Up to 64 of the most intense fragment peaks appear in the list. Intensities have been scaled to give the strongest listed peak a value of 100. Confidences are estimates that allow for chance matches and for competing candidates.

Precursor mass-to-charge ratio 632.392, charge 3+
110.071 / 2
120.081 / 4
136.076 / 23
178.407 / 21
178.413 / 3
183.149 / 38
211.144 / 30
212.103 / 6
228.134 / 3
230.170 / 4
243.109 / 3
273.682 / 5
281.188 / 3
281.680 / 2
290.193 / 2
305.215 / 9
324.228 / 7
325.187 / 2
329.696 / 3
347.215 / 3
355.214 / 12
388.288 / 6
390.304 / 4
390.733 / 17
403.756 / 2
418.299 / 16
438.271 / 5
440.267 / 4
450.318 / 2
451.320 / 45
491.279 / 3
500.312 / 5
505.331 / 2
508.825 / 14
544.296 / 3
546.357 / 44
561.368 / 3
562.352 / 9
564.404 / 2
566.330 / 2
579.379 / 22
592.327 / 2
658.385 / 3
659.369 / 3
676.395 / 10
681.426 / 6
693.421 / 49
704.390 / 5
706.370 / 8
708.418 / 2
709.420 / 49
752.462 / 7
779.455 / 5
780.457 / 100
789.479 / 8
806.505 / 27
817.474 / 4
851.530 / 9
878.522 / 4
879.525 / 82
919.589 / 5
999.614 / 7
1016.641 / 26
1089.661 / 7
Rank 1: [+304.2071]-LQYAVPIINQK[+304.2071]
Assignment confidence: near certain, 99%
Runners-up: n/a
PTMs: a TMTpro tag on the N-terminus and a TMTpro tag on K11
Molecular formula: C76[13C]14H149N17[15N]4O22
Calculated monoisotopic mass: 1894.1537 Da
Intensity explained: 83%
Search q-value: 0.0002
Species: Homo sapiens
Neutral mass: 1894.154 Da
Identified fragments:
  136.076 immonium Y
  183.149 int PI-CO
  211.144 int PI
  228.134 int IN
  243.109 int NQ
  281.680 y2-NH3(2+)
  290.193 y2(2+)
  305.215 cleaved tag
  324.228 int PII
  347.215 y3(2+)
  390.304 a1
  403.756 y4(2+)
  418.299 b1
  438.271 int PIIN
  451.320 y1
  500.312 y6-NH3(2+)
  508.825 y6(2+)
  546.357 b2
  561.368 y2-H2O
  562.352 y2-NH3
  566.330 int PIINQ
  579.379 y2
  676.395 y3-NH3
  681.426 a3
  693.421 y3
  709.420 b3
  752.462 a4
  780.457 b4
  789.479 y4-NH3
  806.505 y4
  851.530 a5
  879.525 b5
  919.589 y5
  999.614 y6-NH3
  1016.641 y6
  1089.661 b7

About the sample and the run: The sample was obtained from Homo sapiens. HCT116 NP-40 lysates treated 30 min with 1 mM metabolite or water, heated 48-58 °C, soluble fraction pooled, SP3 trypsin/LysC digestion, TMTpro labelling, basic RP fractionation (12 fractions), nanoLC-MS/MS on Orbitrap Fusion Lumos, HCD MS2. The proteins underwent trypsin digestion. Instrument: Orbitrap Fusion Lumos (fragmentation by HCD).